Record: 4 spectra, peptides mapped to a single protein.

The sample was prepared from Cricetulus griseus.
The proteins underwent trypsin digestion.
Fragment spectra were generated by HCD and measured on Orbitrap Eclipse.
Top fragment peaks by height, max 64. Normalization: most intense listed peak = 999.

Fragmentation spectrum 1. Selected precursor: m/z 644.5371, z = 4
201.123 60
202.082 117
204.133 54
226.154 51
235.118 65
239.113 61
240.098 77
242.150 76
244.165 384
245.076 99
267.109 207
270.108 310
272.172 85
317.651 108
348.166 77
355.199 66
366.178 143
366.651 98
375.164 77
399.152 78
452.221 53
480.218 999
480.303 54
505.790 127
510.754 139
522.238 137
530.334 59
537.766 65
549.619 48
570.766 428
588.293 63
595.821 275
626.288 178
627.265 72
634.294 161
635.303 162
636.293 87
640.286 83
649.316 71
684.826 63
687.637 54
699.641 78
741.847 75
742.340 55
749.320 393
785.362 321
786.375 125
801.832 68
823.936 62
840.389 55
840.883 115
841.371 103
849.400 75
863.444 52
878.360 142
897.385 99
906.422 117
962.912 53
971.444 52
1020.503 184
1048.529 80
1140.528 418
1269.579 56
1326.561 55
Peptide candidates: {"HEVNPGDEQSNVEPHQEFEEPK": "high"}
Peak annotations:
int(SN): 202.082
y2-H2O: 226.154
int(PH): 235.118
a2: 239.113
y2: 244.165
int(DE): 245.076
b2: 267.109
int(PGD): 270.108
b6(2+): 317.651
b3-H2O: 348.166
y3-H2O: 355.199
b3: 366.178
b7-NH3(2+): 366.651
b7(2+): 375.164
int(PGDE): 399.152
b4: 480.218
y8(2+): 522.238
y9(2+): 570.766
y10-H2O(2+): 626.288
b6: 634.294
precursor-NH3(4+): 640.286
y5: 649.316
y11(2+): 684.826
y12(2+): 741.847
b7: 749.320
y13(2+): 785.362
y14-H2O(2+): 840.389
y14-NH3(2+): 840.883
y14(2+): 849.400
b8: 878.360
y7: 906.422
y16-NH3(2+): 962.912
y9: 1140.528
y10: 1269.579

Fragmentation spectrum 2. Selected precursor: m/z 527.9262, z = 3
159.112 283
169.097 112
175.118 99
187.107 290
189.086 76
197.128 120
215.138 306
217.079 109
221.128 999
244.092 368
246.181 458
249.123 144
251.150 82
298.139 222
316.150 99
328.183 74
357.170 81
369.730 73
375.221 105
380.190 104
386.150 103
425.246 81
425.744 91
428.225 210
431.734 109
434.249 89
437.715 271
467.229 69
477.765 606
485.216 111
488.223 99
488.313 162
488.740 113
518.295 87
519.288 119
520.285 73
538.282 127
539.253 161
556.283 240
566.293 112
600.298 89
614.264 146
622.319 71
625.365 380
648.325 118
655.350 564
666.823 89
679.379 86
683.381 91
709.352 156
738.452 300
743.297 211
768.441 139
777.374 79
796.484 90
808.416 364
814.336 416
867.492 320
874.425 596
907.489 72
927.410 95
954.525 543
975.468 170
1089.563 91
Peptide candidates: {"C[Carbamidomethyl]PQVEEAIVQSGHK": "high"}
Peak annotations:
y6(2+): 328.183
b3: 386.150
y4: 428.225
b4: 485.216
y5-H2O: 538.282
y5-NH3: 539.253
y5: 556.283
b5: 614.264
y6: 655.350
b6: 743.297
y7: 768.441
b7: 814.336
b8: 927.410
Probable second peptide in the scan: VSELHLEVK (2+, m/z 527.30): b2 187.107, y2 246.181, b3 316.150, y3 375.221, b5 566.293, y5 625.365, b6 679.379, y6 738.452, b7 808.416, y7 867.492, b8 907.489, y8 954.525

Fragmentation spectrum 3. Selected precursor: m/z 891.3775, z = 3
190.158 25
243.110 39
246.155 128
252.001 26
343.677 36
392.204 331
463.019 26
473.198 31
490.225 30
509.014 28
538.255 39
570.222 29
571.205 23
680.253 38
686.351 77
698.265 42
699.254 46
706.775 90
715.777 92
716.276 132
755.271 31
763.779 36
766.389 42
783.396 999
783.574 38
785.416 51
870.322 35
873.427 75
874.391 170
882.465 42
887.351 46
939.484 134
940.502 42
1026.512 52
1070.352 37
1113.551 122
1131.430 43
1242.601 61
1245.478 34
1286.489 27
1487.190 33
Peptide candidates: {"QNTEDQGNDENNAESSGVPPVEDAR": "high"}
Peak annotations:
b2: 243.110
y2: 246.155
y6(2+): 343.677
y7(2+): 392.204
b4: 473.198
y4: 490.225
b5-H2O: 570.222
b5-NH3: 571.205
y6: 686.351
b6-H2O: 698.265
b6-NH3: 699.254
b6: 716.276
y7: 783.396
b8-NH3: 870.322
y8: 882.465
b8: 887.351
y9: 939.484
y10: 1026.512
y11: 1113.551
b10: 1131.430
y12: 1242.601
b11: 1245.478

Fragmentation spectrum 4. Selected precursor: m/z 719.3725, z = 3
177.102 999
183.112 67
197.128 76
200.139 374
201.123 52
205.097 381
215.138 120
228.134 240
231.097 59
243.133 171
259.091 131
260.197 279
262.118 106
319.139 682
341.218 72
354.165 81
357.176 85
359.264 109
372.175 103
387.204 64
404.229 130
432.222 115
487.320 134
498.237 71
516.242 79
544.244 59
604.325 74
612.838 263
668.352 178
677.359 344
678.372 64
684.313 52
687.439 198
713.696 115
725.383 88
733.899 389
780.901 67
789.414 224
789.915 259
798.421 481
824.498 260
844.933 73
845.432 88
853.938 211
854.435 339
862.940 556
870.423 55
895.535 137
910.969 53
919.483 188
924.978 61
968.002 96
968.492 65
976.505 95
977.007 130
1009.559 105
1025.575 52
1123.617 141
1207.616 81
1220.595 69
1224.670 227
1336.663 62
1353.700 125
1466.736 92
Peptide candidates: {"GFNLEELETNNAHSIQVLK": "high"}
Peak annotations:
a2: 177.102
int(SI-H2O): 183.112
int(NL-CO): 200.139
int(SI): 201.123
b2: 205.097
int(LE-CO): 215.138
int(NL): 228.134
int(ET): 231.097
int(LE): 243.133
int(EE): 259.091
y2: 260.197
int(FN): 262.118
b3: 319.139
int(IQV): 341.218
int(LEE-H2O): 354.165
int(NLE): 357.176
y3: 359.264
int(LEE): 372.175
a4: 404.229
b4: 432.222
y4: 487.320
b5-NH3: 544.244
y11-NH3(2+): 604.325
y11(2+): 612.838
y12-H2O(2+): 668.352
y12(2+): 677.359
y6: 687.439
precursor-NH3(3+): 713.696
y13-NH3(2+): 725.383
y13(2+): 733.899
y14-H2O(2+): 789.414
y14-NH3(2+): 789.915
y14(2+): 798.421
y7: 824.498
y15-H2O(2+): 853.938
y15-NH3(2+): 854.435
y15(2+): 862.940
y8: 895.535
y16-NH3(2+): 910.969
y16(2+): 919.483
y17-NH3(2+): 968.002
y17(2+): 976.505
y17(2+) iso1: 977.007
y10: 1123.617
y11: 1224.670
y12: 1353.700

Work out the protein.
Guanine nucleotide-binding protein-like 3 (Gnl3, A0A9J7F2E1).

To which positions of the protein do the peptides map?
HEVNPGDEQSNVEPHQEFEEPK (92-113), CPQVEEAIVQSGHK (156-169), GFNLEELETNNAHSIQVLK (426-444), QNTEDQGNDENNAESSGVPPVEDAR (481-505).

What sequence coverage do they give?
Sequence coverage: 80/541 residues, 15%.